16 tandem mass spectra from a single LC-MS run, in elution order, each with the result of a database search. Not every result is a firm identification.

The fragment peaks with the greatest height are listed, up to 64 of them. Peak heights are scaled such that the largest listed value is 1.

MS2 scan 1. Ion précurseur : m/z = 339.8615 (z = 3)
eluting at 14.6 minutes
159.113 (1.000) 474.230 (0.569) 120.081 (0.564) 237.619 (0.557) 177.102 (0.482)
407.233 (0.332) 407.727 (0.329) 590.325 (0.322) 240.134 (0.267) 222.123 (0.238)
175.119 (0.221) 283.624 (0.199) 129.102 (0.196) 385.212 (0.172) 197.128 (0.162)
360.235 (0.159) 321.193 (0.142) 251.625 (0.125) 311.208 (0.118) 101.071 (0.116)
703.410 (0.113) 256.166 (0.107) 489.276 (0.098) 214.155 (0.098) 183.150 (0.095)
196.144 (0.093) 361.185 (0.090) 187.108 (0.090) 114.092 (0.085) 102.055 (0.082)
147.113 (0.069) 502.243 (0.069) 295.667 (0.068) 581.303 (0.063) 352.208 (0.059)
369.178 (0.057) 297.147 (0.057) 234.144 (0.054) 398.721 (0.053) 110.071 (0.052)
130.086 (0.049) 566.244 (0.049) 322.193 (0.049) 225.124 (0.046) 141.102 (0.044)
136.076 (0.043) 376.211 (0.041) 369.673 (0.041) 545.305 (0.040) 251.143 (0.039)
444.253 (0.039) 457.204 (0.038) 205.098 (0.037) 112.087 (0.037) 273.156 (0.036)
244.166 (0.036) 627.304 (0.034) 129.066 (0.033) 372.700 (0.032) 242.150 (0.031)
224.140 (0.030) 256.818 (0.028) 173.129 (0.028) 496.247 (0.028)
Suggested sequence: SVQLTEK(cam)R - 75%; anything else - 25%
Matched peaks:
175.119: y1
360.235: y2
489.276: y3
590.325: y4
295.667: y4 2+
703.410: y5
352.208: y5 2+
187.108: b2
407.233: y6-H2O 2+
407.727: y6-NH3 2+
159.113: a2
101.071: immonium Q
102.055: immonium E
112.087: immonium R-NH3

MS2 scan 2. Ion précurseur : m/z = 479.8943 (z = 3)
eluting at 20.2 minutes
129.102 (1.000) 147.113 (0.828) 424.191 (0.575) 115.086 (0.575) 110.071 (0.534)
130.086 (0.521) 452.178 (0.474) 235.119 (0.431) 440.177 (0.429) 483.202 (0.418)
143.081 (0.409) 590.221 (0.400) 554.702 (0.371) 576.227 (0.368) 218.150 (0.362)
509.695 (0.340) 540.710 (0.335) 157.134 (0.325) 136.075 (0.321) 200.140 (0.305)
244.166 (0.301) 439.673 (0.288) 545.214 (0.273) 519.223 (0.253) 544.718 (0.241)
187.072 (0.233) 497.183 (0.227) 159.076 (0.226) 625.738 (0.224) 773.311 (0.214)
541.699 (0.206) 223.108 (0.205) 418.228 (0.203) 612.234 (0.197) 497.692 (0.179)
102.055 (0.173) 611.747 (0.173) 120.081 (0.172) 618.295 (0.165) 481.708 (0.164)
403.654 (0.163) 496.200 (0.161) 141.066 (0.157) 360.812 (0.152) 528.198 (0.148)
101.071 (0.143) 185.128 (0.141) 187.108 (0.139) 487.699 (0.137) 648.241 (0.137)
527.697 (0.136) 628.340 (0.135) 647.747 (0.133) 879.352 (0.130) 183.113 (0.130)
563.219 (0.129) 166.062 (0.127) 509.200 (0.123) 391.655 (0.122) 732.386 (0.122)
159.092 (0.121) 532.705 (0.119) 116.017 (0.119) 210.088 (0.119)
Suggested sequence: KM(ox)TVTDQVN(deam)C(cam)PK - 65%; anything else - 35%
Matched peaks:
147.113: y1
244.166: y2
519.223: y4
618.295: y5
129.102: y1-H2O
130.086: y1-NH3
101.071: immonium Q

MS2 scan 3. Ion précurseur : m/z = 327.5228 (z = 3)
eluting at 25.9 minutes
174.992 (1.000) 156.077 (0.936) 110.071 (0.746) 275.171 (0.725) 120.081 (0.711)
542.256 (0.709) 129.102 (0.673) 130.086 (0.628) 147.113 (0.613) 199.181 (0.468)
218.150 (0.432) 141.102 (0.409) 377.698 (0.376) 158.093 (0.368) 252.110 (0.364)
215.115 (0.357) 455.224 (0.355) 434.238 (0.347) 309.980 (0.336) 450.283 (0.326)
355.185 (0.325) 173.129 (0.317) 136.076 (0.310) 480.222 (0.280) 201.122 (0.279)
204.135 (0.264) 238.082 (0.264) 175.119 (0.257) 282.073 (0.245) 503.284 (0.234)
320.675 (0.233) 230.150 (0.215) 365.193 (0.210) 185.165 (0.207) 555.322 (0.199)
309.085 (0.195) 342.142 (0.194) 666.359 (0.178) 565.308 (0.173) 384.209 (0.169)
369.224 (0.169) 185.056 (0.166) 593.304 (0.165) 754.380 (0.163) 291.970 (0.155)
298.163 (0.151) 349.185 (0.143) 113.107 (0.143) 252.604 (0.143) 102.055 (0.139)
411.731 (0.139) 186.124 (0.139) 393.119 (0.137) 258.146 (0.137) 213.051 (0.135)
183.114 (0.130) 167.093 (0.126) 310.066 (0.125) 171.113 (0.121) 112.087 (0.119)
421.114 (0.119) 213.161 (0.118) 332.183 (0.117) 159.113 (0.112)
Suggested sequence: ILGGHLD(cam)AK - 50%; ILGGH(cam)LDAK - 20%; anything else - 30%
These differ only in where the modification sits.
Matched peaks (top candidate):
147.113: y1
218.150: y2
503.284: y4
320.675: y5 2+
349.185: y6 2+
754.380: y7
377.698: y7 2+
434.238: y8 2+
129.102: y1-H2O
130.086: y1-NH3
201.122: y2-NH3
199.181: a2
252.110: int GGH
365.193: int LGGH
480.222: int GHLD(cam)
110.071: immonium H

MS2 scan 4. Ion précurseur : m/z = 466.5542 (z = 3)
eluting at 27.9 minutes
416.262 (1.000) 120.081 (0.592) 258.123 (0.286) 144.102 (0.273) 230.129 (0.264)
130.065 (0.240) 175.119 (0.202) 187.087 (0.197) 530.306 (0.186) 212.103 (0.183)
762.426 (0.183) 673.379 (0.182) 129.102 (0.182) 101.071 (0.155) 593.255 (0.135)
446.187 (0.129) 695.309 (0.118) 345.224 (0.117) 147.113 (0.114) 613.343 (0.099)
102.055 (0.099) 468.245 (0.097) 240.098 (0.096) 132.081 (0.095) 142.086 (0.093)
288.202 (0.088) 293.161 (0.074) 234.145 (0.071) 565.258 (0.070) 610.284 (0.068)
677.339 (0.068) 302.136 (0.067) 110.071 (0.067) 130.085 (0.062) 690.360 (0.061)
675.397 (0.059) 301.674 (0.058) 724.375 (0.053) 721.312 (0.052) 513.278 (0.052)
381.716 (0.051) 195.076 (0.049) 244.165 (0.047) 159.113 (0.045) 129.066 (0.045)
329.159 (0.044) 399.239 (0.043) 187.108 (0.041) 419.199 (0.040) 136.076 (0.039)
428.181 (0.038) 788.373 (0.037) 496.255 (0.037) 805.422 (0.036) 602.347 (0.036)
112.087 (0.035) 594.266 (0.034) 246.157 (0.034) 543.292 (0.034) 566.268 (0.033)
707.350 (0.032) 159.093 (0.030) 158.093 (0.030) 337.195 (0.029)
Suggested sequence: K(cm)DSGFQM(ox)NQLR - 70%; anything else - 30%
Matched peaks:
175.119: y1
288.202: y2
416.262: y3
530.306: y4
677.339: y5
302.136: b2
446.187: b4
593.255: b5
721.312: b6
158.093: y1-NH3
399.239: y3-NH3
513.278: y4-NH3
613.343: y5-CH4SO
788.373: y6-NH3
428.181: b4-H2O
159.113: a1
565.258: a5
101.071: immonium Q
112.087: immonium R-NH3
120.081: immonium F

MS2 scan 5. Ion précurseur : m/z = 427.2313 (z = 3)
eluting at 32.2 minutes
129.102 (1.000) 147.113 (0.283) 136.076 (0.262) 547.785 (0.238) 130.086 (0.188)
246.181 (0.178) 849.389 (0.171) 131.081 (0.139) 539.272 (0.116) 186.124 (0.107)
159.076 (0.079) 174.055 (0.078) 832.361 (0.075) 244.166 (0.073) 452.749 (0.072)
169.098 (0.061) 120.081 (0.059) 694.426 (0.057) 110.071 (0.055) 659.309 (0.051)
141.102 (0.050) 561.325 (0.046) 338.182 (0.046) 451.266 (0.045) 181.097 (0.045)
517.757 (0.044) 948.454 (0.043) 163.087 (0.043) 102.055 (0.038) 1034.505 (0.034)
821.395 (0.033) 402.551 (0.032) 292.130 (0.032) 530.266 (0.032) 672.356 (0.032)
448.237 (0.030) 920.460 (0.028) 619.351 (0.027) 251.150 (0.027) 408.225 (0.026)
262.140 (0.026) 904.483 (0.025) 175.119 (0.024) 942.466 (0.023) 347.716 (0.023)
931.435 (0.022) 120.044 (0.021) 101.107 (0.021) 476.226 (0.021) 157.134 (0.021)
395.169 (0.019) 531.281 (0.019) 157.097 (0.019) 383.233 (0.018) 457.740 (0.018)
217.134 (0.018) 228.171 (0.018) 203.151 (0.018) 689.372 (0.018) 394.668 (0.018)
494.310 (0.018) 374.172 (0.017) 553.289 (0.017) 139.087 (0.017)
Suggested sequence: GKW(kyn)ERPFEVK - 90%
Matched intensity: 57%; Protein match: Alpha-1-antitrypsin (SERPINA1, P01009); Taxon: Homo sapiens
Matched peaks:
147.113: y1
246.181: y2
619.351: y5
904.483: y7
452.749: y7 2+
547.785: y8 2+
408.225: y9 3+
186.124: b2
1034.505: b8
517.757: b8 2+
129.102: y1-H2O
130.086: y1-NH3
228.171: y2-H2O
539.272: y8-NH3 2+
169.098: b2-NH3
374.172: int PFE
476.226: int W(kyn)ER
101.107: immonium K
102.055: immonium E
120.081: immonium F

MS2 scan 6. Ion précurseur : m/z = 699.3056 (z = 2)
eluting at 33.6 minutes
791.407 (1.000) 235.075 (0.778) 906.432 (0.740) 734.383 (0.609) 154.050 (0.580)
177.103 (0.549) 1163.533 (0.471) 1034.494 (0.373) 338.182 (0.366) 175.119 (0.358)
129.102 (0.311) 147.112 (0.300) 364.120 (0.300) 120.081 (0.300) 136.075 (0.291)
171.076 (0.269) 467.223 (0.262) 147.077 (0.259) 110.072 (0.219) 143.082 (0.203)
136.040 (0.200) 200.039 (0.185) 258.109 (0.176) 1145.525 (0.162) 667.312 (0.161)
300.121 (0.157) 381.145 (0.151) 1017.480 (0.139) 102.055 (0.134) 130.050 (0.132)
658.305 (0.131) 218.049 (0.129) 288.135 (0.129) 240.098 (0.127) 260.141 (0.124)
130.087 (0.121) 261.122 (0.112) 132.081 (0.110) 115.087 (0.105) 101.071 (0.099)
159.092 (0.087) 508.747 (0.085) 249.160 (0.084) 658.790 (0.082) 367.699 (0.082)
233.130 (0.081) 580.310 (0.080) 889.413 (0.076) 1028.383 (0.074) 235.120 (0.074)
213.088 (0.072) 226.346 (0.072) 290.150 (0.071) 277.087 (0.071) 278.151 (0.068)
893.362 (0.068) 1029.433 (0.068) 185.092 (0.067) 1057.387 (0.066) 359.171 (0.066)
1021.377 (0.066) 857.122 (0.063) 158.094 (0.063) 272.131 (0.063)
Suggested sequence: SM(ox)EQN(deam)GPGLEYR - 99%
Matched intensity: 55%; Protein match: Neural cell adhesion molecule L1-like protein (CHL1, O00533); Taxon: Homo sapiens
Matched peaks:
175.119: y1
338.182: y2
467.223: y3
580.310: y4
734.383: y6
367.699: y6 2+
791.407: y7
906.432: y8
1034.494: y9
1163.533: y10
235.075: b2
364.120: b3
158.094: y1-NH3
889.413: y8-NH3
508.747: y9-H2O 2+
1145.525: y10-H2O
171.076: b2-CH4SO
300.121: b3-CH4SO
240.098: int EQ-H2O
258.109: int EQ
277.087: int M(ox)E
101.071: immonium Q
102.055: immonium E
136.075: immonium Y

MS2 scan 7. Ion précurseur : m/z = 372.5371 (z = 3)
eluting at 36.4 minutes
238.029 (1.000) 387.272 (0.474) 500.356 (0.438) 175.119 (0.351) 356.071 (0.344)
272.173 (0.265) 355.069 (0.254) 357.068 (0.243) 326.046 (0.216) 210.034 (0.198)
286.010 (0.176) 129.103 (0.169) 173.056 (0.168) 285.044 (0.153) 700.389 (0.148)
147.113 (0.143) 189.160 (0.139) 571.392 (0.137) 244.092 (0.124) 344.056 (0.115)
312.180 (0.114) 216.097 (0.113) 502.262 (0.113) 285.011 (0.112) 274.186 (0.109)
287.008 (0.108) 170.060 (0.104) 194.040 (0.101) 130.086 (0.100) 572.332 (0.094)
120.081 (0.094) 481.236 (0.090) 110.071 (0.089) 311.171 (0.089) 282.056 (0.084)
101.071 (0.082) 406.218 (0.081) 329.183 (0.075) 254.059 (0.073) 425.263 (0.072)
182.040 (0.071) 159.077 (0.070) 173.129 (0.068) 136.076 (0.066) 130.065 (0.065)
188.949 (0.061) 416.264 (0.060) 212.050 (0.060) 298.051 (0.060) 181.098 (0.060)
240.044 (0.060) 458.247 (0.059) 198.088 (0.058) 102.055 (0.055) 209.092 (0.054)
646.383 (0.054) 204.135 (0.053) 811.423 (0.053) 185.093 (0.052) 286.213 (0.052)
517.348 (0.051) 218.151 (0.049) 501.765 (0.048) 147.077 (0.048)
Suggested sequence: LSSQQFLHR - 90%
Matched intensity: 16%; Protein match: Calsyntenin-3 (CLSTN3, Q9BQT9); Taxon: Homo sapiens
Matched peaks:
175.119: y1
312.180: y2
425.263: y3
572.332: y4
700.389: y5
458.247: y7 2+
501.765: y8 2+
811.423: y6-NH3
406.218: y6-NH3 2+
173.129: a2
101.071: immonium Q
110.071: immonium H
120.081: immonium F

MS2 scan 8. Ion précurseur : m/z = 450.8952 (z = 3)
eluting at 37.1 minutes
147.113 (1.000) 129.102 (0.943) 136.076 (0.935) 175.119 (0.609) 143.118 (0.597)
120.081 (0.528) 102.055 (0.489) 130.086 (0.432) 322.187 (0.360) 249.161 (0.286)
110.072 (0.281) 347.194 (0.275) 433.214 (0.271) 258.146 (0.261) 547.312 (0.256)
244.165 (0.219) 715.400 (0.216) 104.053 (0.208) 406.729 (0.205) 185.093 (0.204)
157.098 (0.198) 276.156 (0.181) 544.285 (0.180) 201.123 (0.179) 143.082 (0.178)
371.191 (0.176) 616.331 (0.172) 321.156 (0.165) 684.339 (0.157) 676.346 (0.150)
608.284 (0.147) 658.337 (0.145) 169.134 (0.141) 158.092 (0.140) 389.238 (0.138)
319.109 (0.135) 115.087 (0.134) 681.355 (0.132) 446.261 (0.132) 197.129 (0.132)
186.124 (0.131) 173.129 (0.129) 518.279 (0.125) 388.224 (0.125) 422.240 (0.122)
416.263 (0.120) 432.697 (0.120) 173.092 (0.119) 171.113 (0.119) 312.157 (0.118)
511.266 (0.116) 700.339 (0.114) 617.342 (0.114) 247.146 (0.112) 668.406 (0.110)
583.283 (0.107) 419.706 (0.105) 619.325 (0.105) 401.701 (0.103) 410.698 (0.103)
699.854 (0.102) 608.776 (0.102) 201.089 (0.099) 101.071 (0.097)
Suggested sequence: NPK(cam)FMETVAEK - 50%; (cam)-NPKFMETVAEK - 20%; anything else - 30%
These differ only in where the modification sits.
Matched peaks (top candidate):
147.113: y1
276.156: y2
347.194: y3
446.261: y4
547.312: y5
676.346: y6
544.285: b4
129.102: y1-H2O
130.086: y1-NH3
258.146: y2-H2O
658.337: y6-H2O
102.055: immonium E
104.053: immonium M
120.081: immonium F

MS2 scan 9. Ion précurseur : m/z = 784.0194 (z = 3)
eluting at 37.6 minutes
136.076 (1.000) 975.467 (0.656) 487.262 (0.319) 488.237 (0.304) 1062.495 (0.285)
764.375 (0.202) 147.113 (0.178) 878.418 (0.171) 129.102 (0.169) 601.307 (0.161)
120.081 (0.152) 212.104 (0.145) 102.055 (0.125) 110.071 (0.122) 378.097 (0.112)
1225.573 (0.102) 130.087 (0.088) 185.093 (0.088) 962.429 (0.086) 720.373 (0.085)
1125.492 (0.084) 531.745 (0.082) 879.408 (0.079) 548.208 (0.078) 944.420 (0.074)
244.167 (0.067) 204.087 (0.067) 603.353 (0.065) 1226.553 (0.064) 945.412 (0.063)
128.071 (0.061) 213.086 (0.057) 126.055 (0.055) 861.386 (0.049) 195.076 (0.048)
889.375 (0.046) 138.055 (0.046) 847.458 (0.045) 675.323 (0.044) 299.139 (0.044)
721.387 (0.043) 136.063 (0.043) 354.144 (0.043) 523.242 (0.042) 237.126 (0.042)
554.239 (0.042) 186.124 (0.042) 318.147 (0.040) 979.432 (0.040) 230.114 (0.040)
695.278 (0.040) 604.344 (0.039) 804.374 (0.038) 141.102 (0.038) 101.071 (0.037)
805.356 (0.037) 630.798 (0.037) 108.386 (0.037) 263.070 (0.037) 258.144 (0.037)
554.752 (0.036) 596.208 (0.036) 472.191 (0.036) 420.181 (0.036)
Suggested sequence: FNK(cam)NNEGTYYSPNYNPQSR - 55%; (cam)-FNKNNEGTYYSPNYNPQSR - 20%; anything else - 25%
These differ only in where the modification sits.
Matched peaks (top candidate):
487.262: y4
601.307: y5
764.375: y6
878.418: y7
975.467: y8
488.237: y8 2+
1062.495: y9
531.745: y9 2+
1225.573: y10
675.323: b5
804.374: b6
861.386: b7
962.429: b8
1125.492: b9
523.242: y9-NH3 2+
944.420: b8-H2O
945.412: b8-NH3
554.239: b9-H2O 2+
185.093: int SP
212.104: int PN
101.071: immonium Q
102.055: immonium E
120.081: immonium F
136.076: immonium Y

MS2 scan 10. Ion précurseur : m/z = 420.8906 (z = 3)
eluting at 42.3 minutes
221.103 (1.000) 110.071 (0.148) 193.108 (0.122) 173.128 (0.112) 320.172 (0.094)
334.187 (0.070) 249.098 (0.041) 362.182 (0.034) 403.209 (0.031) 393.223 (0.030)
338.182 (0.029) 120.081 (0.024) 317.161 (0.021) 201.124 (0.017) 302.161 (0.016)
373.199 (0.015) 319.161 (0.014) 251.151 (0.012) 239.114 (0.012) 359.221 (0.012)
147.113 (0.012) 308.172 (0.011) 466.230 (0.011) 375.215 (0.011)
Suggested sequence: DKSLHTLFGDK - 60%; anything else - 40%
Matched peaks:
147.113: y1
319.161: y3
466.230: y4
110.071: immonium H
120.081: immonium F

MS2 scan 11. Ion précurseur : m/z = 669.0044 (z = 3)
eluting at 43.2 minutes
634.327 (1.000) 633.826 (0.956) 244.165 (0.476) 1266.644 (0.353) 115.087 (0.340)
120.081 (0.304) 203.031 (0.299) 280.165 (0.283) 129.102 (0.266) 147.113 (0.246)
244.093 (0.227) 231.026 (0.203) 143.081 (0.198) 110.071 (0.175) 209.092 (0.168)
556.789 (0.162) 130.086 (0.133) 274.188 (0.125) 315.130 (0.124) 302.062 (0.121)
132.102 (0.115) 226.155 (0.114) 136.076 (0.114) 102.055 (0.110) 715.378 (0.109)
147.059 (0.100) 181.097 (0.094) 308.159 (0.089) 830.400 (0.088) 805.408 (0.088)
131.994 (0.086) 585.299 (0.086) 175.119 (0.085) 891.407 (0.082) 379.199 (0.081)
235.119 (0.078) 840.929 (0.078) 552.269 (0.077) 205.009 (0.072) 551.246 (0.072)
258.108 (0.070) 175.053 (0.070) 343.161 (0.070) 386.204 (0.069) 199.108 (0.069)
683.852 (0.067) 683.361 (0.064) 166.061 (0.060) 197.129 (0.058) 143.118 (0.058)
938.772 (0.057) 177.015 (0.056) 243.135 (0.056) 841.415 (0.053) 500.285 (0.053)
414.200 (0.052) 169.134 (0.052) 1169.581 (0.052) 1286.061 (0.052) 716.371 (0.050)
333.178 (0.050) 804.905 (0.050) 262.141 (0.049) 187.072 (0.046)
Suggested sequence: EPVAGDAVPGPK(cam)DGSAPEVR - 75%; anything else - 25%
Matched peaks:
175.119: y1
274.188: y2
500.285: y4
715.378: y7
830.400: y8
556.789: y10 2+
1169.581: y11
585.299: y11 2+
1266.644: y12
633.826: y12 2+
683.361: y13 2+
804.905: y16 2+
386.204: y3-NH3
209.092: b2-H2O
308.159: b3-H2O
379.199: b4-H2O
551.246: b6-H2O
102.055: a1
199.108: a2
244.093: int AGD
315.130: int AGDA
343.161: int VAGD
634.327: y12 2+ M+1
805.408: y16 2+ M+1

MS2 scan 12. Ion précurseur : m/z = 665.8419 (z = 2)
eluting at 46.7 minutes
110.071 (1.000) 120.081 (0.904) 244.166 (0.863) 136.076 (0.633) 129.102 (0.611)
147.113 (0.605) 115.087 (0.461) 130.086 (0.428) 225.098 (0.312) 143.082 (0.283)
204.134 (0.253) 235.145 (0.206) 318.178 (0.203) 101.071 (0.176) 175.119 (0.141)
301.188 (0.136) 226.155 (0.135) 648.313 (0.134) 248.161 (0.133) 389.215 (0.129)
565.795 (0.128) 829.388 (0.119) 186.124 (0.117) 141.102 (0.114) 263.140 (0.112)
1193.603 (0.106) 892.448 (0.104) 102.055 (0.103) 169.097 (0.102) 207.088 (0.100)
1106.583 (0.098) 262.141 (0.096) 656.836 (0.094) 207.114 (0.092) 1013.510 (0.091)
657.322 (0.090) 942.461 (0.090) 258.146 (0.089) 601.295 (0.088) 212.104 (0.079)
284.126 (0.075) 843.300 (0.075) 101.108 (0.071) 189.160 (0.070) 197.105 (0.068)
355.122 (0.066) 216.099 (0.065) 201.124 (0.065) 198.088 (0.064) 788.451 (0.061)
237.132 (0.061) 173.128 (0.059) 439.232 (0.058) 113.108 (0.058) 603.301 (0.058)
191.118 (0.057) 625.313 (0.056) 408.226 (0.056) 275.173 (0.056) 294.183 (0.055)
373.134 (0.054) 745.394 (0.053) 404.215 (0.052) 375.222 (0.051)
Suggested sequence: unknown

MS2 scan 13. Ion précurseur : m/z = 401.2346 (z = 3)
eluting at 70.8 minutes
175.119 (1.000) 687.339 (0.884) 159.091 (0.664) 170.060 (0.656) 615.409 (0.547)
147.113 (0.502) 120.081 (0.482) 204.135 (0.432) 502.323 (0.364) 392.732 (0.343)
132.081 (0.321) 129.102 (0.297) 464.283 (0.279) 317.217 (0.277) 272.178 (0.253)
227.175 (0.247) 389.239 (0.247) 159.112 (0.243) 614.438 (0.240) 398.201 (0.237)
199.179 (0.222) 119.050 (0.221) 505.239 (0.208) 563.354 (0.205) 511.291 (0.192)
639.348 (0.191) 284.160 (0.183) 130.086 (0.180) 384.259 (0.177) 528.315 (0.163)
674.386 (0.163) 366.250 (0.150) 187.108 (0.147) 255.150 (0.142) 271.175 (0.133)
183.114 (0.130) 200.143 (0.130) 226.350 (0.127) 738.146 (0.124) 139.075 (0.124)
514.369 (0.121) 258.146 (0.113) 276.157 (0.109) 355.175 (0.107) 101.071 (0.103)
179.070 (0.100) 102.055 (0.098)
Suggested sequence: K(cm)PNLQVFLGK - 75%; anything else - 25%
Matched peaks:
147.113: y1
204.135: y2
317.217: y3
159.112: y3 2+
464.283: y4
563.354: y5
284.160: b2
398.201: b3
511.291: b4
639.348: b5
129.102: y1-H2O
130.086: y1-NH3
187.108: y2-NH3
674.386: y6-NH3
101.071: immonium Q
120.081: immonium F

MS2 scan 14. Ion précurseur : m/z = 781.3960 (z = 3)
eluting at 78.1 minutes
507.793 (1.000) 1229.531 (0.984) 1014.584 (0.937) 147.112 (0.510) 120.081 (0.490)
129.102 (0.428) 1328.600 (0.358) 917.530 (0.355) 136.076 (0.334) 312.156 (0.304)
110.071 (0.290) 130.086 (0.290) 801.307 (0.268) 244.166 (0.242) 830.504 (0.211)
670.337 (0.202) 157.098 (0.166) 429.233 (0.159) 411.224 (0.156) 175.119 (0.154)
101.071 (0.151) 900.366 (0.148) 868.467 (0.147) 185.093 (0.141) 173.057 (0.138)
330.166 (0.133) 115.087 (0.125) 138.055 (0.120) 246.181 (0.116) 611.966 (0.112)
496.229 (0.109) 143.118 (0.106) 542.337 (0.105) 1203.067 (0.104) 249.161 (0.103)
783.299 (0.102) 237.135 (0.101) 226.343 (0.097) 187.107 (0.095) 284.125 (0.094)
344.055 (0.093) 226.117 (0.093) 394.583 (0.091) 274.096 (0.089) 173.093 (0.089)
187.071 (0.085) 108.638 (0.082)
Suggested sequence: (fo)-VTTVASHTSDSDVPSGVTEVVVK - 40%; anything else - 60%
Matched peaks:
147.112: y1
246.181: y2
830.504: y8
917.530: y9
1014.584: y10
507.793: y10 2+
330.166: b3
429.233: b4
1229.531: b12
1328.600: b13
129.102: y1-H2O
130.086: y1-NH3
312.156: b3-H2O
411.224: b4-H2O
157.098: int GV
185.093: int PS
110.071: immonium H

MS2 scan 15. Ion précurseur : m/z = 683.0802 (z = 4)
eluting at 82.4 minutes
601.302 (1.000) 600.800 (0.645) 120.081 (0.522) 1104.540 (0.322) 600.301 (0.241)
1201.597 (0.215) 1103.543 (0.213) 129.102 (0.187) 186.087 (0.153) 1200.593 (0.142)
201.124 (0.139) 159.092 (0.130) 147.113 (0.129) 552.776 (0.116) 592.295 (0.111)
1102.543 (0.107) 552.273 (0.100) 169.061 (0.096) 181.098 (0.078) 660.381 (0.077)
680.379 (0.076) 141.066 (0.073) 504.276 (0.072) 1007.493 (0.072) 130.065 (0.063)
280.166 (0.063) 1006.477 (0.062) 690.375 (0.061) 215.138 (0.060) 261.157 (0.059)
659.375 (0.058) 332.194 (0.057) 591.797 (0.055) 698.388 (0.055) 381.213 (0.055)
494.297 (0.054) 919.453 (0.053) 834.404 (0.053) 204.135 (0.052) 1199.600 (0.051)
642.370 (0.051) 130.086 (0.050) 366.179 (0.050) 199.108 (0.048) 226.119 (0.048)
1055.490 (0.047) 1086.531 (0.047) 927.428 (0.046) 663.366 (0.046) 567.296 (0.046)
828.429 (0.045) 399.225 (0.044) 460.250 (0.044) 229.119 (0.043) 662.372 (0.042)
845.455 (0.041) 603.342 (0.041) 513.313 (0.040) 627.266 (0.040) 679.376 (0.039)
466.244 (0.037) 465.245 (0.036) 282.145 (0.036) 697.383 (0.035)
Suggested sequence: unknown

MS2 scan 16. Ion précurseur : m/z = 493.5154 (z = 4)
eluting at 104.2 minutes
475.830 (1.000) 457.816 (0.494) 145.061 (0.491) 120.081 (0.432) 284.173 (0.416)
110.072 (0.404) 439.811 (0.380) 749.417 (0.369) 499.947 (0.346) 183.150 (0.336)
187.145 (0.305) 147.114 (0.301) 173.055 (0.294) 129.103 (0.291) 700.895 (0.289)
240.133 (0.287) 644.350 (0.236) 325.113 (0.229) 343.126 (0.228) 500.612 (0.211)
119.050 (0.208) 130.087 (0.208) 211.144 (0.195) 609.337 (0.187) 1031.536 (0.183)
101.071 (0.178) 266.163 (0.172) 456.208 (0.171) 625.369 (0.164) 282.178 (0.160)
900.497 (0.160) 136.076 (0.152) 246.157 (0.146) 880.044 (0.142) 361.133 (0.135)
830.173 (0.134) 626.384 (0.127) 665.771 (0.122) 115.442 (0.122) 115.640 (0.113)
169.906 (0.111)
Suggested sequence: DGSTIPIAK(cam)MFQEIVHK - 75%; anything else - 25%
Matched peaks:
147.114: y1
284.173: y2
625.369: y5
900.497: y7
1031.536: y8
644.350: y10 2+
700.895: y11 2+
749.417: y12 2+
499.947: y12 3+
173.055: b2
361.133: b4
129.103: y1-H2O
130.087: y1-NH3
266.163: y2-H2O
343.126: b4-H2O
456.208: b5-H2O
145.061: a2
183.150: int IP-CO
211.144: int IP
101.071: immonium Q
110.072: immonium H
120.081: immonium F

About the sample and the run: Species: Homo sapiens. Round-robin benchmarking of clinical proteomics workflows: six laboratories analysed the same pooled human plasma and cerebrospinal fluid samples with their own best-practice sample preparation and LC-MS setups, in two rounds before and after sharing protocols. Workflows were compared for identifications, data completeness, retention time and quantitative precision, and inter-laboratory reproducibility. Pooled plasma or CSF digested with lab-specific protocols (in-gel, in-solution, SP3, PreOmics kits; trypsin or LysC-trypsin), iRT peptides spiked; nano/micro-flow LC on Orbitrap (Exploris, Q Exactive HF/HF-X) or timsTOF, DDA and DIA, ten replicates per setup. Enzymatic digestion was performed using trypsin. The peptide ions were fragmented by HCD.